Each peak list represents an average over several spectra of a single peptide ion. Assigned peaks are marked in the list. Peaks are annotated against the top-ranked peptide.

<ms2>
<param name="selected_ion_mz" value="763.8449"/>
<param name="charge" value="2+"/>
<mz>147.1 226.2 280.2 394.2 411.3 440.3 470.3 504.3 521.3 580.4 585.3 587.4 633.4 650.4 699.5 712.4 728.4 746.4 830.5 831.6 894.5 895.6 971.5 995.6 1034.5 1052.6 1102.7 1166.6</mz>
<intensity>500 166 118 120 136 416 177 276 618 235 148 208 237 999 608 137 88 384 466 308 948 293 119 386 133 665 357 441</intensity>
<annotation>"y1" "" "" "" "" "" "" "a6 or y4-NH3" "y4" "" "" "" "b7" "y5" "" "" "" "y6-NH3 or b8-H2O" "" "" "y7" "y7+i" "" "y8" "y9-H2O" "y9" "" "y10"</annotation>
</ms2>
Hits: {"SGSENGTMIENM[+15.9949]IK": "very high, 99%"}
Mods: oxidation on M12; Chemical formula: C60H103N17O25S2; Calculated monoisotopic mass: 1525.6752 Da; Intensity explained: 61%; Bond coverage: 7 of 13; Residues the ladder does not order: S1-E4, M8-I9, N11-I13

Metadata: The origin of the sample is Zea mays. Fragmentation type: HCD. The fragment scans are low resolution (about ±0.5 m/z).